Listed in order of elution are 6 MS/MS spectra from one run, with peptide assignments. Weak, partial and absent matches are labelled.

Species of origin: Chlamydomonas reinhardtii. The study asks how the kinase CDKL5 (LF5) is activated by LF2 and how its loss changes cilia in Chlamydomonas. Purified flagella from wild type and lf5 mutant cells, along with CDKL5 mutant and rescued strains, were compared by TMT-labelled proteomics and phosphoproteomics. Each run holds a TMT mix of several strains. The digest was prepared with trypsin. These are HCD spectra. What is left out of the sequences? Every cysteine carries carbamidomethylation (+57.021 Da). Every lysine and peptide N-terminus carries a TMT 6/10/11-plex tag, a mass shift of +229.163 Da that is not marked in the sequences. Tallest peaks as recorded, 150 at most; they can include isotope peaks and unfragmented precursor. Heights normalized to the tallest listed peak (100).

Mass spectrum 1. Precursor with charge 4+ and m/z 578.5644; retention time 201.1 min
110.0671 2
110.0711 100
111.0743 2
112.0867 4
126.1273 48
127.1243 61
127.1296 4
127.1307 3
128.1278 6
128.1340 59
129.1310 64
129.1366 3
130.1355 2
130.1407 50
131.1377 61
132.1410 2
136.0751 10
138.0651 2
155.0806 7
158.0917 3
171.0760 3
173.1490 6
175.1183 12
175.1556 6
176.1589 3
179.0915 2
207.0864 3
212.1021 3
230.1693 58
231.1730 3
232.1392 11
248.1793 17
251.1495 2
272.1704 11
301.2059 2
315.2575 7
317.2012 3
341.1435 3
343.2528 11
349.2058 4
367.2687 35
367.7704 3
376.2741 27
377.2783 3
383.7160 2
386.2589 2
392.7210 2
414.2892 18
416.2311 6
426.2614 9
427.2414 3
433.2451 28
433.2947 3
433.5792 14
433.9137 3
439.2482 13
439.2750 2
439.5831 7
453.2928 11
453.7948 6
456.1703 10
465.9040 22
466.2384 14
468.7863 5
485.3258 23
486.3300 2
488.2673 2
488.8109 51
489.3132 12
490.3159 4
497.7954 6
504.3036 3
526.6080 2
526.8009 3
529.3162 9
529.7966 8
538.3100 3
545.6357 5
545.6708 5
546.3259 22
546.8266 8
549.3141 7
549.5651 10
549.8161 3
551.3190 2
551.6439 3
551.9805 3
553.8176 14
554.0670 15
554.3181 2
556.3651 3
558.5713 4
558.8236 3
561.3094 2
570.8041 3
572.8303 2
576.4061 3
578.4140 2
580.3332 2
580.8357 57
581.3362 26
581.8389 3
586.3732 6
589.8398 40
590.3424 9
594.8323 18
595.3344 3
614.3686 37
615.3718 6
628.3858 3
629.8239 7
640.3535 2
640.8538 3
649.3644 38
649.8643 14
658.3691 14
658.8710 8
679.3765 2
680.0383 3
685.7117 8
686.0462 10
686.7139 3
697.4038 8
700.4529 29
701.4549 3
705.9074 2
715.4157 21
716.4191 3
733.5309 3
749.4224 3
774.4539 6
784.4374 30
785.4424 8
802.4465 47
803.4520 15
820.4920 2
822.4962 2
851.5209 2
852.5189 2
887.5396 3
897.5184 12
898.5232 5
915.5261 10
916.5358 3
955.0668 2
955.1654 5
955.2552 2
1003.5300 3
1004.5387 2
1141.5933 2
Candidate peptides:
1) LAAETSIHS[Phospho]DAGDKK as its M+1 isotope	0.99
Matched peaks:
mz,ion
110.0711,imm(H)
111.0743,imm(H) isotope
126.1273,reporter
127.1243,reporter
127.1296,reporter
127.1307,reporter
128.1278,reporter
128.1340,reporter
129.1310,reporter
129.1366,reporter
130.1355,reporter
130.1407,reporter
131.1377,reporter
132.1410,reporter isotope
230.1693,intact tag
231.1730,intact tag isotope
251.1495,int. IH
315.2575,a1
343.2528,b1
367.2687,y2++
367.7704,y2++ isotope
376.2741,y1
377.2783,y1 isotope
414.2892,b2
453.2928,y4++
453.7948,y4++ isotope
465.9040,y8+++
466.2384,y8+++ isotope
485.3258,b3
486.3300,b3 isotope
488.8109,y5++
489.3132,y5++ isotope
526.8009,b8++
546.3259,y6++
546.8266,y6++ isotope
553.8176,prec-H3PO4++++
554.0670,prec-H3PO4++++ isotope
554.3181,prec-H3PO4++++ 2nd isotope
561.3094,b9-H3PO4++
580.8357,y7-H3PO4++
581.3362,y7-H3PO4++ isotope
581.8389,y7-H3PO4++ 2nd isotope
586.3732,a4
614.3686,b4
615.3718,b4 isotope
629.8239,y7++
649.3644,y8-H3PO4++
649.8643,y8-H3PO4++ isotope
697.4038,b5-H2O
705.9074,y9-H3PO4++
715.4157,b5
716.4191,b5 isotope
733.5309,y2
749.4224,y10-H3PO4++
774.4539,a6
784.4374,b6-H2O
785.4424,b6-H2O isotope
802.4465,b6
803.4520,b6 isotope
887.5396,a7
897.5184,b7-H2O
898.5232,b7-H2O isotope
915.5261,b7
916.5358,b7 isotope

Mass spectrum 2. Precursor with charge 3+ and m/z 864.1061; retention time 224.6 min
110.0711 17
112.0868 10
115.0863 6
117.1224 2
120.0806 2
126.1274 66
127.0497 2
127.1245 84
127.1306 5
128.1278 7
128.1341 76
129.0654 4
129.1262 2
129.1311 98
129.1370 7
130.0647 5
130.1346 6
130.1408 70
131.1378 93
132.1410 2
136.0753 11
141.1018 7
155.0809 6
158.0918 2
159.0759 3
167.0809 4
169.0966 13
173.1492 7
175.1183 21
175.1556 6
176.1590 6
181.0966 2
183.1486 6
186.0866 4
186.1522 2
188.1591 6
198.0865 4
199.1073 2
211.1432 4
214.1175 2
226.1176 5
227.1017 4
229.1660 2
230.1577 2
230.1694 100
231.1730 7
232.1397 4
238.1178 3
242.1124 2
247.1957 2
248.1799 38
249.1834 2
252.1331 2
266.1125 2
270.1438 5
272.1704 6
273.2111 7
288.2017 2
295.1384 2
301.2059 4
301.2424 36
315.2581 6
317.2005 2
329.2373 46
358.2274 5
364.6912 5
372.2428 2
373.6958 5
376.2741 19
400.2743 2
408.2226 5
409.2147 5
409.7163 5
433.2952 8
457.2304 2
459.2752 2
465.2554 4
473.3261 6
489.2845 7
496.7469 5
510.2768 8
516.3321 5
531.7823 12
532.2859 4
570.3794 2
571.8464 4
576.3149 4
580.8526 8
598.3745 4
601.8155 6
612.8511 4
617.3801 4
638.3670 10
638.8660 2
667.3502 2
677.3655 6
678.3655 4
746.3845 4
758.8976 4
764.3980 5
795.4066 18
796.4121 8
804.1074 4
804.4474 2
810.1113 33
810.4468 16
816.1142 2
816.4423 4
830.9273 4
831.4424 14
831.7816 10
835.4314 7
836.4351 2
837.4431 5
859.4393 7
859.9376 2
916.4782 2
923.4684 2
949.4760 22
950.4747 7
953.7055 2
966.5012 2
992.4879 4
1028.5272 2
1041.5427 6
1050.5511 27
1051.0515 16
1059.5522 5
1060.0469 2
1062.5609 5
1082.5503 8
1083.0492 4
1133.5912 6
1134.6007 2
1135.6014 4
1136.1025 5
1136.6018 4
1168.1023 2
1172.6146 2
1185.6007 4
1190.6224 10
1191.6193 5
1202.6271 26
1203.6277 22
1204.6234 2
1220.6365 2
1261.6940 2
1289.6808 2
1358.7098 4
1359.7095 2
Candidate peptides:
1) TSASTSANLAGVPLS[Phospho]QPSTPTHR as its M+1 isotope	0.99
Matched peaks:
mz,ion
110.0711,imm(H)
112.0868,imm(R-NH3)
126.1274,reporter
127.1245,reporter
127.1306,reporter
128.1278,reporter
128.1341,reporter
129.1262,reporter
129.1311,reporter
129.1370,reporter
130.1346,reporter
130.1408,reporter
131.1378,reporter
132.1410,reporter isotope
158.0918,y1-NH3
175.1183,y1
230.1694,intact tag
231.1730,intact tag isotope
489.2845,b3
496.7469,y9-H3PO4++
510.2768,y4
576.3149,b4
601.8155,y11-H3PO4++
677.3655,b5
678.3655,b5 isotope
746.3845,b6-H2O
764.3980,b6
795.4066,y7
796.4121,y7 isotope
835.4314,b7
836.4351,b7 isotope
923.4684,y8
949.4760,b8
950.4747,b8 isotope
992.4879,y9-H3PO4
1062.5609,b9
1133.5912,b10
1134.6007,b10 isotope
1172.6146,b11-H2O
1190.6224,b11
1191.6193,b11 isotope
1202.6271,y11-H3PO4
1203.6277,y11-H3PO4 isotope
1204.6234,y11-H3PO4 2nd isotope
1261.6940,a12
1289.6808,b12
1358.7098,y13-H3PO4
1359.7095,y13-H3PO4 isotope

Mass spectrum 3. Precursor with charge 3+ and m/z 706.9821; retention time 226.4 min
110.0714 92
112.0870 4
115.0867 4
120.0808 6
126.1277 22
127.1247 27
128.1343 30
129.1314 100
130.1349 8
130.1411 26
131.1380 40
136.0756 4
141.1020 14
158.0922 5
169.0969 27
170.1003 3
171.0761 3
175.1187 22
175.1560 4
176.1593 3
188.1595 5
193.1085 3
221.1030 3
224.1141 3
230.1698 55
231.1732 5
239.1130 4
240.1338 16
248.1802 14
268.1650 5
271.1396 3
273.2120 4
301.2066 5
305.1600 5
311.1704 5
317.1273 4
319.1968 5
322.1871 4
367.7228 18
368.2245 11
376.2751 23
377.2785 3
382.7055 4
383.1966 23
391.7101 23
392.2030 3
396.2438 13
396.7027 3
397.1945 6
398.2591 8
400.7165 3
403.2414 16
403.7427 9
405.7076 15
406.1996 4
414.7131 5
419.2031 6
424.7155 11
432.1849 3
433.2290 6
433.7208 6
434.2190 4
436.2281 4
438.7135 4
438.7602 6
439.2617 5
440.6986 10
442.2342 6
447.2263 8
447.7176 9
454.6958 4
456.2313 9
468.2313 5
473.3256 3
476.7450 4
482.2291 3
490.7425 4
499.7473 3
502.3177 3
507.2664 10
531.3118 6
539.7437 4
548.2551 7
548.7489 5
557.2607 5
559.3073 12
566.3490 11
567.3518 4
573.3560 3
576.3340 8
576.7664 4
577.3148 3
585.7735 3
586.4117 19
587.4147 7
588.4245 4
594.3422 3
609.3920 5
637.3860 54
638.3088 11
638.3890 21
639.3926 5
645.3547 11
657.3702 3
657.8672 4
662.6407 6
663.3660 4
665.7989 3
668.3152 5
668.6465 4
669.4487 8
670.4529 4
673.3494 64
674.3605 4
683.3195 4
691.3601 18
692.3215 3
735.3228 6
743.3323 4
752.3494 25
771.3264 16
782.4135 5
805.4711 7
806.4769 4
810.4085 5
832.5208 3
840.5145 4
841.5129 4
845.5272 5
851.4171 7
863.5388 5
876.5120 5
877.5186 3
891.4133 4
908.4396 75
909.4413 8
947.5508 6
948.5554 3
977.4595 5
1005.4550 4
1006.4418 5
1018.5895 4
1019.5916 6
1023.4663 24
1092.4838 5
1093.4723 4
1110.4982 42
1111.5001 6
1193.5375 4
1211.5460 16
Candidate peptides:
1) PS[Phospho]YNHTSNGVNMANFR as its M+1 isotope	0.60
2) PSYNHTS[Phospho]N[Deamidated]GVNMANFR	0.25
Matched peaks for the first candidate:
mz,ion
110.0714,imm(H)
112.0870,imm(R-NH3)
120.0808,imm(F)
126.1277,reporter
127.1247,reporter
128.1343,reporter
129.1314,reporter
130.1349,reporter
130.1411,reporter
131.1380,reporter
136.0756,imm(Y)
158.0922,y1-NH3
175.1187,y1
230.1698,intact tag
231.1732,intact tag isotope
271.1396,int. NGV
305.1600,y2-NH3
317.1273,int. NMA
322.1871,y2
396.2438,b2-H3PO4
405.7076,b5-H3PO4++
419.2031,y3-NH3
436.2281,y3
454.6958,b5++
456.2313,b6-H3PO4++
499.7473,b7-H3PO4++
507.2664,y4
559.3073,b3-H3PO4
638.3088,y5
665.7989,y12-NH3++
673.3494,b4-H3PO4
735.3228,y6-NH3
743.3323,a4
752.3494,y6
771.3264,b4
810.4085,b5-H3PO4
851.4171,y7
891.4133,y8-NH3
908.4396,y8
909.4413,y8 isotope
1005.4550,y9-NH3
1092.4838,y10-NH3
1193.5375,y11-NH3

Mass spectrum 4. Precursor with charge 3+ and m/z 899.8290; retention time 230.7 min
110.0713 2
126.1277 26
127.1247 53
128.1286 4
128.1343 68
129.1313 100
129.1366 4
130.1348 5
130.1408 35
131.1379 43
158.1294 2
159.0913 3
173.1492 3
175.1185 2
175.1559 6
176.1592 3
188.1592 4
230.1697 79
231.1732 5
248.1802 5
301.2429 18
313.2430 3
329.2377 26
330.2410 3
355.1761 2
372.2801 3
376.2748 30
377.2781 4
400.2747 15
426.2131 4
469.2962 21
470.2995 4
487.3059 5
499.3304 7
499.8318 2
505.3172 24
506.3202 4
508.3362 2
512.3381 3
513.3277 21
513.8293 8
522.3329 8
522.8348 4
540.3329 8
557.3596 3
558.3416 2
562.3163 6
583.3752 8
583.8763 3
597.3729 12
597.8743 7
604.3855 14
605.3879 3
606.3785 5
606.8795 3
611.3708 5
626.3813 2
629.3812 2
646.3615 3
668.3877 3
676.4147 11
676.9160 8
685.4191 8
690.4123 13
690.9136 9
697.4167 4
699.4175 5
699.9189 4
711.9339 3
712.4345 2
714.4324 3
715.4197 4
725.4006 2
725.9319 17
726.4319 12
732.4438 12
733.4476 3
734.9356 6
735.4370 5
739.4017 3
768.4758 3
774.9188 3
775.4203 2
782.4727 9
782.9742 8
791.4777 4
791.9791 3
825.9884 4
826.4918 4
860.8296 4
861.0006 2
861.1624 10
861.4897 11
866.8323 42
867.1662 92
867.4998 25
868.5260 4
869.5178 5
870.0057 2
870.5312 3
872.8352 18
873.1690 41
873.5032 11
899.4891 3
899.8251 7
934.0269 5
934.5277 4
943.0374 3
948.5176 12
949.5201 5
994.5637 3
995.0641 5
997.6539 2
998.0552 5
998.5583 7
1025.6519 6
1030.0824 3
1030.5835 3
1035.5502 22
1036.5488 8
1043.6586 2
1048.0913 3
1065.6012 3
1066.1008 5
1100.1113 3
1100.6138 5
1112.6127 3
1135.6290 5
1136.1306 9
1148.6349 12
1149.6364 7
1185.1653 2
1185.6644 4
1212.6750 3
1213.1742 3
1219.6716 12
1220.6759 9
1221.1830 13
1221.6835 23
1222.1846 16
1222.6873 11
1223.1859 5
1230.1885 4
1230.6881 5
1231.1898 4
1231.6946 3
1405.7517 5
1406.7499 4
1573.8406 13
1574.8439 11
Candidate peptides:
1) VAS[Phospho]AAGKPAWALSSEQVEK as its M+1 isotope	0.99
Matched peaks:
mz,ion
126.1277,reporter
127.1247,reporter
128.1286,reporter
128.1343,reporter
129.1313,reporter
129.1366,reporter
130.1348,reporter
130.1408,reporter
131.1379,reporter
159.0913,imm(W)
230.1697,intact tag
231.1732,intact tag isotope
301.2429,a1
329.2377,b1
330.2410,b1 isotope
355.1761,int. PAW
372.2801,a2
376.2748,y1
377.2781,y1 isotope
400.2747,b2
426.2131,int. PAWA
469.2962,b3-H3PO4
470.2995,b3-H3PO4 isotope
487.3059,y2-H2O
505.3172,y2
506.3202,y2 isotope
512.3381,int. GKP
513.3277,b7-H3PO4++
513.8293,b7-H3PO4++ isotope
540.3329,b4-H3PO4
557.3596,int. AAGK
562.3163,b7++
583.3752,int. AGKP
597.3729,b9-H3PO4++
597.8743,b9-H3PO4++ isotope
604.3855,y3
605.3879,y3 isotope
611.3708,b5-H3PO4
646.3615,b9++
668.3877,b6-H3PO4
690.4123,b10-H3PO4++
690.9136,b10-H3PO4++ isotope
712.4345,int. KPAW
714.4324,y4-H2O
715.4197,y4-NH3
725.9319,b11-H3PO4++
726.4319,b11-H3PO4++ isotope
732.4438,y4
733.4476,y4 isotope
739.4017,b10++
774.9188,b11++
775.4203,b11++ isotope
782.4727,b12-H3PO4++
782.9742,b12-H3PO4++ isotope
825.9884,b13-H3PO4++
826.4918,b13-H3PO4++ isotope
866.8323,prec-H3PO4+++
867.1662,prec-H3PO4+++ isotope
867.4998,prec-H3PO4+++ 2nd isotope
899.4891,prec+++
899.8251,prec+++ isotope
934.0269,b15-H3PO4++
934.5277,b15-H3PO4++ isotope
948.5176,y6
949.5201,y6 isotope
994.5637,y14++
995.0641,y14++ isotope
998.0552,b16-H3PO4++
998.5583,b16-H3PO4++ isotope
1025.6519,b7-H3PO4
1030.0824,y15++
1030.5835,y15++ isotope
1035.5502,y7
1036.5488,y7 isotope
1065.6012,y16++
1066.1008,y16++ isotope
1100.1113,y17-H3PO4++
1100.6138,y17-H3PO4++ isotope
1135.6290,y18-H3PO4++
1136.1306,y18-H3PO4++ isotope
1148.6349,y8
1149.6364,y8 isotope
1219.6716,y9
1220.6759,y9 isotope
1405.7517,y10
1406.7499,y10 isotope
1573.8406,y12
1574.8439,y12 isotope

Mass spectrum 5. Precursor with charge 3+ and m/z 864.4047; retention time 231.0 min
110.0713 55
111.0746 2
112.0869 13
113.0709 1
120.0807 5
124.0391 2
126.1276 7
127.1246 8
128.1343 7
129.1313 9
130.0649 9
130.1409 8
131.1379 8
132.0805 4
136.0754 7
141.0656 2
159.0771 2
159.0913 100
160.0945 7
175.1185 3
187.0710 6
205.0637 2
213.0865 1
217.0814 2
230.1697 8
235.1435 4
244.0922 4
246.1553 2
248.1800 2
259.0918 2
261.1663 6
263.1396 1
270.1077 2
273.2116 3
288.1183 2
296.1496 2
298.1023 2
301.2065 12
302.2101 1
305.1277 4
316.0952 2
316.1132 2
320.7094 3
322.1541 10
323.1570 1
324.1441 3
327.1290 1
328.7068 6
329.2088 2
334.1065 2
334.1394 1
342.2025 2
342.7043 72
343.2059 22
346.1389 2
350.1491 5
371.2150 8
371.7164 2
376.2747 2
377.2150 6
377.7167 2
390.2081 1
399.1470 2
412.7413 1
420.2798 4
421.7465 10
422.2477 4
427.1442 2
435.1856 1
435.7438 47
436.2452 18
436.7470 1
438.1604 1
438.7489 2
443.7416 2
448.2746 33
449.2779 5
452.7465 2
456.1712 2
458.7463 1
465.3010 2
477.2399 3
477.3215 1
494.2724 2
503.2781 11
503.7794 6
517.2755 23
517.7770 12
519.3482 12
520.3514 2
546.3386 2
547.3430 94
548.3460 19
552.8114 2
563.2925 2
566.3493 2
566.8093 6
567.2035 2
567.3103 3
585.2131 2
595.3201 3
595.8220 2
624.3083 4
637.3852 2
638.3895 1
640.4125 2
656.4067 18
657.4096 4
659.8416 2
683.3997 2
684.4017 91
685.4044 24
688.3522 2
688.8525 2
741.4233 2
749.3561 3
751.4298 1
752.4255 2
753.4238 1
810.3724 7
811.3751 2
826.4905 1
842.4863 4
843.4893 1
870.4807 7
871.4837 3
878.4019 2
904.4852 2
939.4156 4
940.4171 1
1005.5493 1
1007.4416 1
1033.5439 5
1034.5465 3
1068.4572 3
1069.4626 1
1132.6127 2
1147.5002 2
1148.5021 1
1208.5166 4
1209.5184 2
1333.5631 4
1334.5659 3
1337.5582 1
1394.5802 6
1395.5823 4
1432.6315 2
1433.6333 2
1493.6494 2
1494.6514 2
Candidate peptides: no confident match

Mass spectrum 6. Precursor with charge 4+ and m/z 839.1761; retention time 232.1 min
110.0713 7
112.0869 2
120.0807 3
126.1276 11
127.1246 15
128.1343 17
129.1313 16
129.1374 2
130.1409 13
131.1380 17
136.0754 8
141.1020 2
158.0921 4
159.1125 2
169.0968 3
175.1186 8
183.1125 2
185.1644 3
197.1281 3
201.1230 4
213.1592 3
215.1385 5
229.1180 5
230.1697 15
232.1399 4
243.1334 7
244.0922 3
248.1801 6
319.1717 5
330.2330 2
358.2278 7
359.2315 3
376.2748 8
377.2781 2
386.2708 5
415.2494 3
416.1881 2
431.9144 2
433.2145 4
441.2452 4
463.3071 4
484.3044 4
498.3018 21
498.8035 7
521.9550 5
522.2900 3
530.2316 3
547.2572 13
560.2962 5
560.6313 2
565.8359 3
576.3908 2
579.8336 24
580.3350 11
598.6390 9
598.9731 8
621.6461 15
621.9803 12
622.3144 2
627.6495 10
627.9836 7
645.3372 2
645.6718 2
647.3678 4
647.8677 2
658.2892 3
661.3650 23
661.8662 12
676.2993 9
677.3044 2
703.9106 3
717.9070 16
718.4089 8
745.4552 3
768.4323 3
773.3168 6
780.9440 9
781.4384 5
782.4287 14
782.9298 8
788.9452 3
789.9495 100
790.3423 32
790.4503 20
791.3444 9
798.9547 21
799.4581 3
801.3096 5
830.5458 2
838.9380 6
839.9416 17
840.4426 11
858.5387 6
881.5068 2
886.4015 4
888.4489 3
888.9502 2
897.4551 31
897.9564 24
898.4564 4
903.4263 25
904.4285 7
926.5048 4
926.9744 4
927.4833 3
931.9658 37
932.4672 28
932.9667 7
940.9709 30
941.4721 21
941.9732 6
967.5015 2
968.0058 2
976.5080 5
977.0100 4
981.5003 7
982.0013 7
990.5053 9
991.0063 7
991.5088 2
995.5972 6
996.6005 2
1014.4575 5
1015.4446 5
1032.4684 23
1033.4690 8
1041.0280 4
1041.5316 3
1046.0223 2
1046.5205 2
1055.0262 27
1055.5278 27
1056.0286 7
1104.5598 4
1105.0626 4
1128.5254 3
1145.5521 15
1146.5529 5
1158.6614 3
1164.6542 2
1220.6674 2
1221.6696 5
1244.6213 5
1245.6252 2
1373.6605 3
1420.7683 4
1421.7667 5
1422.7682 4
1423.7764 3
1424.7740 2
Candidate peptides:
1) RPYVLHYYLEDDSVEVLEINENNSGR as its M+1 isotope	0.99
Matched peaks:
mz,ion
110.0713,imm(H)
112.0869,imm(R-NH3)
126.1276,reporter
127.1246,reporter
128.1343,reporter
129.1313,reporter
129.1374,reporter
130.1409,reporter
131.1380,reporter
136.0754,imm(Y)
158.0921,y1-NH3
175.1186,y1
185.1644,int. VL-CO
201.1230,int. VE-CO
213.1592,int. VL
215.1385,int. LE-CO
229.1180,int. VE
230.1697,intact tag
232.1399,y2
243.1334,int. LE
244.0922,int. NE
319.1717,y3
386.2708,b1
416.1881,y4-NH3
433.2145,y4
441.2452,b8+++
498.3018,b6++
498.8035,b6++ isotope
521.9550,b10+++
522.2900,b10+++ isotope
530.2316,y5-NH3
547.2572,y5
560.2962,b11+++
560.6313,b11+++ isotope
579.8336,b7++
580.3350,b7++ isotope
598.6390,b12+++
598.9731,b12+++ isotope
627.6495,b13+++
627.9836,b13+++ isotope
658.2892,y6-H2O
661.3650,b8++
661.8662,b8++ isotope
676.2993,y6
677.3044,y6 isotope
717.9070,b9++
718.4089,b9++ isotope
745.4552,b4
773.3168,y7-NH3
782.4287,b10++
782.9298,b10++ isotope
790.3423,y7
791.3444,y7 isotope
830.5458,a5
858.5387,b5
886.4015,y8-NH3
888.4489,b12-H2O++
888.9502,b12-H2O++ isotope
897.4551,b12++
897.9564,b12++ isotope
898.4564,b12++ 2nd isotope
903.4263,y8
904.4285,y8 isotope
931.9658,b13-H2O++
932.4672,b13-H2O++ isotope
932.9667,b13-H2O++ 2nd isotope
940.9709,b13++
941.4721,b13++ isotope
941.9732,b13++ 2nd isotope
981.5003,b14-H2O++
982.0013,b14-H2O++ isotope
990.5053,b14++
991.0063,b14++ isotope
991.5088,b14++ 2nd isotope
995.5972,b6
996.6005,b6 isotope
1014.4575,y9-H2O
1015.4446,y9-NH3
1032.4684,y9
1033.4690,y9 isotope
1046.0223,b15-H2O++
1046.5205,b15-H2O++ isotope
1055.0262,b15++
1055.5278,b15++ isotope
1056.0286,b15++ 2nd isotope
1104.5598,b16++
1105.0626,b16++ isotope
1128.5254,y10-NH3
1145.5521,y10
1146.5529,y10 isotope
1158.6614,b7
1244.6213,y11
1245.6252,y11 isotope
1373.6605,y12